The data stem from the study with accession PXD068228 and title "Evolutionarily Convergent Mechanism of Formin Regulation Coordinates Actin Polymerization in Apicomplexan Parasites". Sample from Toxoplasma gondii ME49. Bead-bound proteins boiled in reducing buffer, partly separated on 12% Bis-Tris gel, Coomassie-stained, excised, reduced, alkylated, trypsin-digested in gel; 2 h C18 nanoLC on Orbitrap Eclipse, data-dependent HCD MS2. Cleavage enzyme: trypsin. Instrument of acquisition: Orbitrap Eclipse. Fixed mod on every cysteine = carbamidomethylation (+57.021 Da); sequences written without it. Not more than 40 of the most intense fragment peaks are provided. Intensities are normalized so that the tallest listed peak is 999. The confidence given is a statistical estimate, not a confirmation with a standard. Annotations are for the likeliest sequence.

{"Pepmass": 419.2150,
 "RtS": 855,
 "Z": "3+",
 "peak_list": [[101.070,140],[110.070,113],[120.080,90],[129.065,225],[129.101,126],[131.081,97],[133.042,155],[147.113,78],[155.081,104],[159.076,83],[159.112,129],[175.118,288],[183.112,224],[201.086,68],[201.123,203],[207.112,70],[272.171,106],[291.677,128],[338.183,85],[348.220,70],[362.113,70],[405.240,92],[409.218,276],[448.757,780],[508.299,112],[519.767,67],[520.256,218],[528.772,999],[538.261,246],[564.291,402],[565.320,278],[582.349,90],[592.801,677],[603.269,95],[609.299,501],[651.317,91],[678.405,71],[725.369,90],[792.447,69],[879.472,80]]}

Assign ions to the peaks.
175.118  y1
272.171  y2
582.349  y5
291.677  y5^2
348.220  y6^2
405.240  y7^2
448.757  y8^2
528.772  y9^2
564.291  y10^2
592.801  y11^2
129.065  b2
508.299  y4-NH3
565.320  y5-NH3
678.405  y6-NH3
792.447  y7-NH3
879.472  y8-NH3
519.767  y9-H2O^2
520.256  y9-NH3^2
101.070  a2
155.081  internal-GP
362.113  internal-CSN
133.042  imm(C(cam))

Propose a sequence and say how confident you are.
AGACSNLGPRPR
Conf.: confident